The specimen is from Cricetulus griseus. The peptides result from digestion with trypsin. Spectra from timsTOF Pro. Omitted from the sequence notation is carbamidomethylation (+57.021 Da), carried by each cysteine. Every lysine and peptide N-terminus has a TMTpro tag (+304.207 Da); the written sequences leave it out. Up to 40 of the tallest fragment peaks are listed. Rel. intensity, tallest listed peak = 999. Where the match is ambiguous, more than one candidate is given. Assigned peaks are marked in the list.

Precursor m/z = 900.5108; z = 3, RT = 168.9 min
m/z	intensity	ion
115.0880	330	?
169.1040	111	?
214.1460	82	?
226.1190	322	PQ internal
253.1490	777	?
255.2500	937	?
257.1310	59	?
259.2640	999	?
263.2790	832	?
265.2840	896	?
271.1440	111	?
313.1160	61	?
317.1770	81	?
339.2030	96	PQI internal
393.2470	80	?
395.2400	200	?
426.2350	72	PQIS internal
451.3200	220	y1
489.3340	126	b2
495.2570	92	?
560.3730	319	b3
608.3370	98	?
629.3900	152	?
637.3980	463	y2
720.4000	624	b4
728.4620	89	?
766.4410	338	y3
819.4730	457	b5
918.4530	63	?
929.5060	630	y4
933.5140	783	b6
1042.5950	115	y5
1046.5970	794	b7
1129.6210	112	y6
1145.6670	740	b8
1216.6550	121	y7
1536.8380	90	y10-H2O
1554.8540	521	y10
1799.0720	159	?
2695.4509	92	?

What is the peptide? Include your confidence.
LAACVNLVPQISSIYEWK
How sure: 0.99
Competing matches: none found

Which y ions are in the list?
y1, y2, y3, y4, y5, y6, y7 and y10.

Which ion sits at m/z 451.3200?
Ion: y1. m/z: 451.3200. Corresponds to the last residue (K), charge 1+.

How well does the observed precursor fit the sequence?
Against the calculated m/z of 900.5077, the error is +3.4 ppm.